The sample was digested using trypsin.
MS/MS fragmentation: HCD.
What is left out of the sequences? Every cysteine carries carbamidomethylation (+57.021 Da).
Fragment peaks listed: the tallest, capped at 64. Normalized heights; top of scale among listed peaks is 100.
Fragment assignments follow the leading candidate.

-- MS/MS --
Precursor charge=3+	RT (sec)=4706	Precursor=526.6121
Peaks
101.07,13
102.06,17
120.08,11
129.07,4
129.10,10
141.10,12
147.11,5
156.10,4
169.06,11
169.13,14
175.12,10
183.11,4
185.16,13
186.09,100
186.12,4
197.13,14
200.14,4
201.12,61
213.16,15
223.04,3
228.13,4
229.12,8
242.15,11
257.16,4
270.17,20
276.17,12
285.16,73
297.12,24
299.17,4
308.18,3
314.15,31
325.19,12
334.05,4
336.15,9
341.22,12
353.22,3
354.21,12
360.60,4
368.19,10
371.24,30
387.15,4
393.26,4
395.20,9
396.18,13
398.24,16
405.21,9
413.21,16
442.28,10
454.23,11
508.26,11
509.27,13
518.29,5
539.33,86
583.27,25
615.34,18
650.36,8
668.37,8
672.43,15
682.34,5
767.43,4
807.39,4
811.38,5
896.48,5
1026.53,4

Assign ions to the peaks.
y1 +R 175.12, y3 +PV 371.24, y3^2+ 186.12, y4 +A 442.28, y5 +P 539.33, y5^2+ 270.17, y6 +E 668.37, y7 +V 767.43, y8 +E 896.48, b2 +DI 229.12, b6 682.34, b7 +E 811.38, y2-NH3 257.16, y3-NH3 354.21, y6-H2O 650.36, a2 201.12, int PVQ 325.19, int QEE 387.15, int PVQE 454.23, int PVQEE 583.27, imm. Q 101.07, imm. E 102.06

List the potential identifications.
DIPVQEEVEPAPVR
Estimated confidence: very strong, 99%
Runners-up: n/a

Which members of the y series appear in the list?
y1, y3, y4, y5, y6, y7 and y8.

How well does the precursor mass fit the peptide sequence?
m/z calculated: 526.6105. Resulting error: +3.0 ppm.

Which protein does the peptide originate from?
Bile salt export pump (ABCB11, O95342), residues 729 to 742.

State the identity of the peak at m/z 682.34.
Identity of m/z 682.34: b6 - the first 6 residues (DIPVQE), charge 1+.